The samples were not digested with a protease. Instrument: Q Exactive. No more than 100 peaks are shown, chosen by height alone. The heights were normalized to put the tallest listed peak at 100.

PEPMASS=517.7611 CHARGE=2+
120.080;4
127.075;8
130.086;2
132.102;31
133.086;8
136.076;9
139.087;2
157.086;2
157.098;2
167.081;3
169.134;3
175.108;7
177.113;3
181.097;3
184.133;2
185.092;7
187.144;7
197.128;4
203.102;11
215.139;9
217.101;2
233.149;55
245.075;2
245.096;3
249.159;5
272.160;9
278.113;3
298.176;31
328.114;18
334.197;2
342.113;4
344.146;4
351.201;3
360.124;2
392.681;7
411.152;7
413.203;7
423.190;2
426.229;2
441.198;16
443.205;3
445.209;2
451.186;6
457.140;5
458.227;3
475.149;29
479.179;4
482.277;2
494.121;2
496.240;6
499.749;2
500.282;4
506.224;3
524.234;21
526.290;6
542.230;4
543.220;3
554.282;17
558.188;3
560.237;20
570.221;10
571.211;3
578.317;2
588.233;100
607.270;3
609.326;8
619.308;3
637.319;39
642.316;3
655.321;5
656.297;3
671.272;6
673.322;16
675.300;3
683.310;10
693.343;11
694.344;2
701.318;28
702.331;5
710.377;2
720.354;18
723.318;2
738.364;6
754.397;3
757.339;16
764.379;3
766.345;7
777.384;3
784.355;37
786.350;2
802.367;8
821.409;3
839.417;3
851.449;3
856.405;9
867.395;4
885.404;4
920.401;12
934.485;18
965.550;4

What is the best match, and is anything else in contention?
M[Oxidation]PDDLLTTL
P(correct): 0.99

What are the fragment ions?
* 588.23 = b5
* 233.15 = y2
* 637.32 = b6-CH4SO
* 784.36 = b7-H2O
* 132.10 = y1
* 475.15 = b4
* 701.32 = b6
* 524.23 = b5-CH4SO
* 560.24 = a5
* 328.11 = PDD internal
* 554.28 = PDDLL internal
* 673.32 = a6
* 441.20 = PDDL internal
* 683.31 = b6-H2O
* 570.22 = b5-H2O
* 215.14 = y2-H2O
* 802.37 = b7
* 411.15 = b4-CH4SO
* 738.36 = b7-CH4SO
* 457.14 = b4-H2O
* 342.11 = b3-H2O
* 344.15 = DDL internal
* 885.40 = b8-H2O
* 245.10 = b2
* 181.10 = b2-CH4SO
* 839.42 = b8-CH4SO
* 334.20 = y3
* 360.12 = b3
* 217.10 = a2

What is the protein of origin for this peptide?
Cyclic AMP-dependent transcription factor ATF-4 (ATF4, P18848), residues 108 to 116.

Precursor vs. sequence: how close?
We calculate m/z 517.7574, so the error is +7.2 ppm.

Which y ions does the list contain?
y1, y2 and y3.